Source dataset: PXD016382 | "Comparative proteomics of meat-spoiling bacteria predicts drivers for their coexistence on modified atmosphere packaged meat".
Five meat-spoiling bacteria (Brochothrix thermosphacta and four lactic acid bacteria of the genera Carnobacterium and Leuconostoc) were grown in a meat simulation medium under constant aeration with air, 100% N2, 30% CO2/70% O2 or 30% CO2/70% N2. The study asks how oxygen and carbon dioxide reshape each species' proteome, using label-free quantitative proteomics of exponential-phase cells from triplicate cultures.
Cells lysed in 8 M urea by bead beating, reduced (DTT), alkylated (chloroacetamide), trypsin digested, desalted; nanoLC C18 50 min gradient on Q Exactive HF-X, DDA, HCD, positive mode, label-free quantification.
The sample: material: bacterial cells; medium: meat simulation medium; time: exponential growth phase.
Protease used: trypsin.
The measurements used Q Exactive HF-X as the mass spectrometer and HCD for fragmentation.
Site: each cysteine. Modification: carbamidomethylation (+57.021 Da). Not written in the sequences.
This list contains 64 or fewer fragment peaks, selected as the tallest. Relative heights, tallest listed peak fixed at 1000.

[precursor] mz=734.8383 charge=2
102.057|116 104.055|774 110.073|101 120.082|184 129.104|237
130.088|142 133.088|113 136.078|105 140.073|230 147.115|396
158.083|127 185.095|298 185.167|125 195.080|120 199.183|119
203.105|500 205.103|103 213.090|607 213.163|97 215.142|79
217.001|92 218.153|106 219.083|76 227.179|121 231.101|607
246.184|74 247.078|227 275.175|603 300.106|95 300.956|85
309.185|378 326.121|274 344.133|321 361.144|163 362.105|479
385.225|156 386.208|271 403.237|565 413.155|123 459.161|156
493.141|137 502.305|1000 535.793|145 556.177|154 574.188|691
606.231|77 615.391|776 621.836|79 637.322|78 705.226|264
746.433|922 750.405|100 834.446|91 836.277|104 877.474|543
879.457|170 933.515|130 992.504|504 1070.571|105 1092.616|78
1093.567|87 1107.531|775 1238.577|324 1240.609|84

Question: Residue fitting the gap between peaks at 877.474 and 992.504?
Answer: Gap 115.030: aspartate (D), residue mass 115.027.

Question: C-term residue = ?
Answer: Lysine (K).

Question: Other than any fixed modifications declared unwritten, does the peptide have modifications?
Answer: No modifications to list.

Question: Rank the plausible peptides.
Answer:
  ETMDDMMIVQGAK: secure, 99%

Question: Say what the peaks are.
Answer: 147.115 y1; 218.153 y2; 275.175 y3; 403.237 y4; 502.305 y5; 615.391 y6; 746.433 y7; 877.474 y8; 992.504 y9; 1107.531 y10; 1238.577 y11; 231.101 b2; 129.104 y1-H2O; 130.088 y1-NH3; 385.225 y4-H2O; 386.208 y4-NH3; 213.090 b2-H2O; 344.133 b3-H2O; 459.161 b4-H2O; 574.188 b5-H2O; 705.226 b6-H2O; 836.277 b7-H2O; 102.057 a1; 203.105 a2; 185.167 internal IV-CO; 213.163 internal IV; 219.083 internal MD-CO; 247.078 internal MD; 362.105 internal MDD; 104.055 imm M

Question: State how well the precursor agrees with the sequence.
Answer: The m/z should be 734.8277 in theory, so the error is +14.5 ppm.